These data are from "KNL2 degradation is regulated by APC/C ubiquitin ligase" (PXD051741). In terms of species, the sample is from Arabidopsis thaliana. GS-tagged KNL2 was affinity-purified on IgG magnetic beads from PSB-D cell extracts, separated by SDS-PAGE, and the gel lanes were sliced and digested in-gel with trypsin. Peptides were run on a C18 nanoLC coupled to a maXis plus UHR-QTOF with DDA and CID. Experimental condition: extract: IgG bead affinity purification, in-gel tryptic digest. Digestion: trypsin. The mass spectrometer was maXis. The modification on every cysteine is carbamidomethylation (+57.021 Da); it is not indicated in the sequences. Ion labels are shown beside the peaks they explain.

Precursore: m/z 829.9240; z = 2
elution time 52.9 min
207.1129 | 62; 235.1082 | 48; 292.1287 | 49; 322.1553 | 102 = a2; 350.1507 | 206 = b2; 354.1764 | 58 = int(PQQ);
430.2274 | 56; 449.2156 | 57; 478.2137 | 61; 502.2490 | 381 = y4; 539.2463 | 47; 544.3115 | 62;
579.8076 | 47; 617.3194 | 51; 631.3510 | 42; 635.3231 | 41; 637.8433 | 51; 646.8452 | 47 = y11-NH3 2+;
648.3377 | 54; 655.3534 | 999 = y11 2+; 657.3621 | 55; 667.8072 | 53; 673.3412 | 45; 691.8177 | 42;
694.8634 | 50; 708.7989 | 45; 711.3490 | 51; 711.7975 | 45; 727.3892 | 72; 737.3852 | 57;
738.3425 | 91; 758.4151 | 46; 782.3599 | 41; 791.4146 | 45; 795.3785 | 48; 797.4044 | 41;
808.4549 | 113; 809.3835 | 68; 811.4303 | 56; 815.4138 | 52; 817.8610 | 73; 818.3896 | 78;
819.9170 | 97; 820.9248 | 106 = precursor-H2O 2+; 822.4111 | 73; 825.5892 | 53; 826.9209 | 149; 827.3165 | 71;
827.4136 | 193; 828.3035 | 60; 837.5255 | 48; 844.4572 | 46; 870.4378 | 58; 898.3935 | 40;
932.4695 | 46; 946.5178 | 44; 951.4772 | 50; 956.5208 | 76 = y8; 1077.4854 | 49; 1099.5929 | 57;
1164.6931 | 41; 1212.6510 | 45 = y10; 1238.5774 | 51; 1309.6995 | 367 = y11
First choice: YWPQQIELVPEEK
Confidence: high, 90%
Modifications: none; Formula: C78H115N17O23; Precursor mass error: -1.0 ppm; Bond coverage: 4 of 12; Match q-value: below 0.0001; Measured neutral mass: 1657.833 Da; Order not fixed by the main ion series: Y1-W2, I6-V9, P10-K13